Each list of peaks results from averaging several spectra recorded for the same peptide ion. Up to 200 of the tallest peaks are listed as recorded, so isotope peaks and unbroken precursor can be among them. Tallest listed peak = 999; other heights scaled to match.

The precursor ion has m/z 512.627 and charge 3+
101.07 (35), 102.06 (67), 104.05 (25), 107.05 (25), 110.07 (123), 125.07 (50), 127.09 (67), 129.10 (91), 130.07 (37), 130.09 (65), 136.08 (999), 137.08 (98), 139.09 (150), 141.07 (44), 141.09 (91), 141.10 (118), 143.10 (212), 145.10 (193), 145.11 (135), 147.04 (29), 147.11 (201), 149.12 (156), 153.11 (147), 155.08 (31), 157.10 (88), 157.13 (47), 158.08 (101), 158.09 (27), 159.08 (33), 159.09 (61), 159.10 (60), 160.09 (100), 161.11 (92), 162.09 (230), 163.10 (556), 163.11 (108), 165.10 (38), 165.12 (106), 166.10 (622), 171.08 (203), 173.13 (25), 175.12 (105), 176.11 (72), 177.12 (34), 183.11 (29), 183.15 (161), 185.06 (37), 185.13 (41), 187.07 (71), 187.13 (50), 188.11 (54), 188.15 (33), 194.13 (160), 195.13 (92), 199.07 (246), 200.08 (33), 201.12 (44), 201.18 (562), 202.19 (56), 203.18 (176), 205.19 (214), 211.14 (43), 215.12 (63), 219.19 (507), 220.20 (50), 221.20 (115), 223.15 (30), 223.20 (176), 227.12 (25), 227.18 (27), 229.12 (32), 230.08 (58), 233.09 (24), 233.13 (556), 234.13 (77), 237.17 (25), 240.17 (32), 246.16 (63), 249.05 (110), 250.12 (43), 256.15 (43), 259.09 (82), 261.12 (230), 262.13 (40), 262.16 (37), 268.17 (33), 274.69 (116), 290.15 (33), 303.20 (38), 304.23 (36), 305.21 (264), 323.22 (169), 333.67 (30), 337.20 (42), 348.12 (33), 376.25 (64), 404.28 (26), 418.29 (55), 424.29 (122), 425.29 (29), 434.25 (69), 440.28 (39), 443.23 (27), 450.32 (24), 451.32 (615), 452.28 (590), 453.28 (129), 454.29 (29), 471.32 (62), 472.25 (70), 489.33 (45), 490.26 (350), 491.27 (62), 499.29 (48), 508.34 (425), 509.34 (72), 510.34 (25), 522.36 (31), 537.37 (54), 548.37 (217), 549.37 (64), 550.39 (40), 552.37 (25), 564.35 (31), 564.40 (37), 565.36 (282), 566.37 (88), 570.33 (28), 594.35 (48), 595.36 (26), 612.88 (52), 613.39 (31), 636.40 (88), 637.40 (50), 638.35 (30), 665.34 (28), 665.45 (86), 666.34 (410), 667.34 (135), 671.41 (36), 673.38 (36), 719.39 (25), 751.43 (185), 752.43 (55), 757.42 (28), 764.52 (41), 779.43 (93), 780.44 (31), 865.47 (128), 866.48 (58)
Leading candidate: [iTRAQ8plex]-FLADNYGK[iTRAQ8plex]
Match probability: 0.99
Chemical formula: C57[13C]14H110N16[15N]2O19
Backbone bonds with an ion: 7 of 7
From protein: Ribonuclease I (rna, P21338)
Species: Escherichia coli
Explained peaks: 136.08 [imm(Y)] | 451.32 [y1] | 452.28 [b1] | 508.34 [y2] | 565.36 [b2] | 305.21 [whole tag] | 751.43 [b4] | 453.28 [b1 iso1] | 865.47 [b5] | 424.29 [a1] | 137.08 [imm(Y) iso1] | 566.37 [b2 iso1] | 636.40 [b3] | 509.34 [y2 iso1] | 246.16 [y2-NH3²⁺] | 866.48 [b5 iso1] | 752.43 [b4 iso1] | 537.37 [a2] | 637.40 [b3 iso1] | 671.41 [y3] | 454.29 [b1 iso2] | 425.29 [a1 iso1] | 510.34 [y2 iso2]

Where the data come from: Species sampled: Escherichia coli. Fragmentation | HCD.